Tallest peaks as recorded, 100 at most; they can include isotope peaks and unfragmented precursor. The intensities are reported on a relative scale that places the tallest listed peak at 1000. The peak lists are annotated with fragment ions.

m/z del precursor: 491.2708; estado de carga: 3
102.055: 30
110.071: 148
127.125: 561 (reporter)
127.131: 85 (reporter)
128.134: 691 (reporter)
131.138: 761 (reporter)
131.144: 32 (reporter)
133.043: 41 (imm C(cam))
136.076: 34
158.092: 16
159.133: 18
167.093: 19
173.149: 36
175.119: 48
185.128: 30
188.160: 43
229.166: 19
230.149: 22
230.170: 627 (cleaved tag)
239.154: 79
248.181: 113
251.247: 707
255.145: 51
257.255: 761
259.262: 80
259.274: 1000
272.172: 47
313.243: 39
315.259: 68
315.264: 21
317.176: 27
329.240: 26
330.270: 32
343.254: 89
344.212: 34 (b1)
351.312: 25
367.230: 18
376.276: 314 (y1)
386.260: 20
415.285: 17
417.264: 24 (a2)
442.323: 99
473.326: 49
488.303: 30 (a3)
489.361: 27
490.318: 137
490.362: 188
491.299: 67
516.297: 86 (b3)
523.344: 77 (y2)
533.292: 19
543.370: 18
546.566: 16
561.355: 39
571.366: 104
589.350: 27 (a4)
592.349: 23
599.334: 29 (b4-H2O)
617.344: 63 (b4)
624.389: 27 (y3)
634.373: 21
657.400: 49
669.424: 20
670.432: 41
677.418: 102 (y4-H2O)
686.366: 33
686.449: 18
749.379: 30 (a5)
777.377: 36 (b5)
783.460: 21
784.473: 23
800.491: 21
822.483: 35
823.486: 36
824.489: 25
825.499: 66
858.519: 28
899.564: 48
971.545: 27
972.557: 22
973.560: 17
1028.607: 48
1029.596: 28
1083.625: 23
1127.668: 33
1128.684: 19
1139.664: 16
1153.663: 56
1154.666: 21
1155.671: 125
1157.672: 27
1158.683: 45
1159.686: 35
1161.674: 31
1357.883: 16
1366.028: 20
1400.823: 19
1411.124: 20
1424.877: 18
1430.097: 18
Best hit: [TMT6plex]-NTATC[Carbamidomethyl]ATFK[TMT6plex] (probable)
Chemical formula: C58[13C]8H108N14[15N]2O19S | Error: -0.1 ppm

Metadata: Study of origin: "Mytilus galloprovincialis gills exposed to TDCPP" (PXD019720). Origin (species): Mytilus galloprovincialis. Recorded for this sample: run type: fraction series; material: gills; mixed conditions: control, solvent control (acetone) and TDCPP 10 µg/L at 7 and 28 days; extract: high pH reversed-phase peptide fraction; fraction: fraction 6. Digested with trypsin. Instrument used: LTQ Orbitrap Elite.